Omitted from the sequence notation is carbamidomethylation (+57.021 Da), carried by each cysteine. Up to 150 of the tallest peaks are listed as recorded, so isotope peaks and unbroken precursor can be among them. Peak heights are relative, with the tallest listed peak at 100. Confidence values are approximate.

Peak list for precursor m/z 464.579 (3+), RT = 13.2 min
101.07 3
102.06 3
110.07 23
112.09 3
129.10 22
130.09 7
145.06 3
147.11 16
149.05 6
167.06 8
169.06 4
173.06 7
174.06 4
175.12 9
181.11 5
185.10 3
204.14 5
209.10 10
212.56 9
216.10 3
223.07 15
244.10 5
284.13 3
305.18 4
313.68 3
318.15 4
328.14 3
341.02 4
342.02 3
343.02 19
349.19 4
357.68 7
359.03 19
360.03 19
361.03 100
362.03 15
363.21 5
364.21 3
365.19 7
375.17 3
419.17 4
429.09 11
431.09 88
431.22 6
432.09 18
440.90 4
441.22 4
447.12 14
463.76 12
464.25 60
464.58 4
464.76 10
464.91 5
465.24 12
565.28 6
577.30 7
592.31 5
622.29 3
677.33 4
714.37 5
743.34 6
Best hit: AHENIIHGSGATGK (almost certain)
Modified residues: none
Chemical formula: C58H94N20O20
Explained intensity: 18%
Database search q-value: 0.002
From protein: Quinone oxidoreductase (CRYZ, Q08257)
Protein's organism: Homo sapiens
Termini: one end was not made by the enzyme
Assigned peaks: imm(H) (110.07), y(1)-H2O (129.10), y(1) (147.11), b(2) (209.10), y(1)-NH3 (130.09), y(8)^2+ (357.68), y(7) (577.30), b(5) (565.28), y(8) (714.37), y(2) (204.14), y(12)^2+ (592.31), a(2) (181.11), y(3) (305.18), imm(E) (102.06)

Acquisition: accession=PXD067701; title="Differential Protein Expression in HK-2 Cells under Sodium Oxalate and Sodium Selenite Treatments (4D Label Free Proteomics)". The biological source of the sample is Homo sapiens. The sample: strain: HK-2; material: cells; treatment: sodium oxalate. Peptides were generated by digestion with trypsin. Instrument used: Q Exactive. Fragmentation used: HCD.